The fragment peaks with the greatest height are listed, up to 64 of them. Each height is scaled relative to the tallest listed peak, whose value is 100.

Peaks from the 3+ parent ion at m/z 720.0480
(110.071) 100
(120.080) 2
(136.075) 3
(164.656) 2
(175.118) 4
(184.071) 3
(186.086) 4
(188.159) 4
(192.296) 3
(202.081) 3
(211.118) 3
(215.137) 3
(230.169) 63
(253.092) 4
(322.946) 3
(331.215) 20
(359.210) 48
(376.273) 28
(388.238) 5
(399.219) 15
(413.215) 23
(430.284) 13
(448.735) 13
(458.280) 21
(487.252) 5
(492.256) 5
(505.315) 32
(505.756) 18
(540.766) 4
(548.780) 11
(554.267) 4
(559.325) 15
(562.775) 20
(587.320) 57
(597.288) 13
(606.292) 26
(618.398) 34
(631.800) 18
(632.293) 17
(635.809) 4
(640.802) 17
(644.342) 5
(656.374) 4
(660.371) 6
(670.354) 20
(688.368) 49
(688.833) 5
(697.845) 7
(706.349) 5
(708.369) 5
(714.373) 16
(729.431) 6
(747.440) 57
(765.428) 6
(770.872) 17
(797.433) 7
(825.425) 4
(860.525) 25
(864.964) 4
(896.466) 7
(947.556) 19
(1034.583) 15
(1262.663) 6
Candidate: (tmt)-EVETHANNSSIELEK(tmt)
Match confidence: 99%
Mods: a TMT 6/10/11-plex tag on the N-terminus and a TMT 6/10/11-plex tag on K15
Error: -4.5 ppm
Cleavages seen: 14 of 14
Order taken from the database: none
Annotated peaks:
(110.071) 100 [immonium H]
(120.080) 2 [unknown]
(136.075) 3 [unknown]
(164.656) 2 [unknown]
(175.118) 4 [unknown]
(184.071) 3 [internal NS-H2O]
(186.086) 4 [internal AN]
(188.159) 4 [unknown]
(192.296) 3 [unknown]
(202.081) 3 [internal NS]
(211.118) 3 [unknown]
(215.137) 3 [unknown]
(230.169) 63 [tag ion]
(253.092) 4 [unknown]
(322.946) 3 [unknown]
(331.215) 20 [a1+]
(359.210) 48 [b1+]
(376.273) 28 [y1+]
(388.238) 5 [unknown]
(399.219) 15 [unknown]
(413.215) 23 [b5++]
(430.284) 13 [a2+]
(448.735) 13 [b6++]
(458.280) 21 [b2+]
(487.252) 5 [unknown]
(492.256) 5 [unknown]
(505.315) 32 [y2+]
(505.756) 18 [b7++]
(540.766) 4 [unknown]
(548.780) 11 [unknown]
(554.267) 4 [b8-NH3++]
(559.325) 15 [a3+]
(562.775) 20 [b8++]
(587.320) 57 [b3+]
(597.288) 13 [b9-H2O++]
(606.292) 26 [b9++]
(618.398) 34 [y3+]
(631.800) 18 [unknown]
(632.293) 17 [unknown]
(635.809) 4 [unknown]
(640.802) 17 [b10-H2O++]
(644.342) 5 [unknown]
(656.374) 4 [unknown]
(660.371) 6 [a4+]
(670.354) 20 [b4-H2O+]
(688.368) 49 [b4+]
(688.833) 5 [unknown]
(697.845) 7 [unknown]
(706.349) 5 [b11++]
(708.369) 5 [unknown]
(714.373) 16 [p-NH3+++]
(729.431) 6 [y4-H2O+]
(747.440) 57 [y4+]
(765.428) 6 [unknown]
(770.872) 17 [b12++]
(797.433) 7 [a5+]
(825.425) 4 [b5+]
(860.525) 25 [y5+]
(864.964) 4 [unknown]
(896.466) 7 [b6+]
(947.556) 19 [y6+]
(1034.583) 15 [y7+]
(1262.663) 6 [y9+]

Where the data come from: Species in the dataset: Mus musculus and Rattus norvegicus. The protease used was trypsin. Instrument used: Q Exactive HF.